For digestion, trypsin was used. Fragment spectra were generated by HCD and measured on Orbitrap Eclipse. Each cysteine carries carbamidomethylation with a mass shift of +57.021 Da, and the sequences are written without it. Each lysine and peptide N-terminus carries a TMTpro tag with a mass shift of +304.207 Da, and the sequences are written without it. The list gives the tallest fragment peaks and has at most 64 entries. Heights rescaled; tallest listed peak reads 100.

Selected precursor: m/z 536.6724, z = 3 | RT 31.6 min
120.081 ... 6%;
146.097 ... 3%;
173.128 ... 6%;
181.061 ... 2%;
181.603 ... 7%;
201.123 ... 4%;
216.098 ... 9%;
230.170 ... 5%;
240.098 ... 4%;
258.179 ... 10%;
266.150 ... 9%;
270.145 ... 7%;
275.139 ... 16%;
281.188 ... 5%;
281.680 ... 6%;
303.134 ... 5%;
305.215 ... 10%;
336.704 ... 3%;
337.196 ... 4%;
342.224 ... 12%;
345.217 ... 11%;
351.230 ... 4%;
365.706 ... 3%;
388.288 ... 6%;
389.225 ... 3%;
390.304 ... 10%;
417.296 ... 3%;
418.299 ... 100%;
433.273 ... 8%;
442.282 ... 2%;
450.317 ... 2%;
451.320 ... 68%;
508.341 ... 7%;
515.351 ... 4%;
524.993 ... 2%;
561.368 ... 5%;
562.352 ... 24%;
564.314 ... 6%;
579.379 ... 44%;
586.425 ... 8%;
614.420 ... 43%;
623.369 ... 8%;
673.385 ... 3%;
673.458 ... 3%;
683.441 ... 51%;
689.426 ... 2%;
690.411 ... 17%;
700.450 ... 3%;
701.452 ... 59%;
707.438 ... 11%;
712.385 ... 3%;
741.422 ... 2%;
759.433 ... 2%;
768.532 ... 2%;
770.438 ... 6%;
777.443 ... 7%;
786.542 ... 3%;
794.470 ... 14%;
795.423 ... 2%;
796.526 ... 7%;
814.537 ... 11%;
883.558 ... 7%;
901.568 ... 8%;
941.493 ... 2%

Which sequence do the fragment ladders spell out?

The precursor sits at m/z 536.6724 with charge 3+, so the neutral mass is 1606.995 Da.

From the C-terminus, the y series, with water plus one proton (19.018) as its origin:
y1 451.320: +432.302 = K(+304.21)
y2 579.379: +128.059 = Q
y3 707.438: +128.059 = Q
y4 794.470: +87.032 = S
From the last y ion to the intact peptide (MH+): 813.53 = a gap, left open

From a start of one proton (1.007), the b ions read from the N-terminal end:
b1 418.299: +417.292 = L/I with the terminal +304.21
b2 515.351: +97.052 = P
b3 614.420: +99.069 = V
b4 701.452: +87.032 = S
b5 814.537: +113.085 = L/I
b6 901.568: +87.031 = S
Subtracting water and the last b ion from MH+: 688.42 = a gap, left open

Matched peptide: LPVSLSQQK. Calculated mass: 1606.990 Da. Caveat: nothing in these steps tells L from I.

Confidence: 0.99
What each peak is: y1 +K = 451.32, y2 +Q = 579.38, y3 +Q = 707.44, y4 +S = 794.47, b1 +L = 418.30, b2 +P = 515.35, b3 +V = 614.42, b4 +S = 701.45, b5 +L = 814.54, b6 +S = 901.57, y2-H2O = 561.37, y2-NH3 = 562.35, y2-NH3++ = 281.68, y3-H2O = 689.43, y3-NH3 = 690.41, y4-NH3 = 777.44, y4-NH3++ = 389.23, b4-H2O = 683.44, b5-H2O = 796.53, b6-H2O = 883.56, a1 = 390.30, a3 = 586.43, a4 = 673.46, a5 = 786.54, int SL-CO = 173.13, int SL = 201.12, int SQ = 216.10, whole tag = 305.22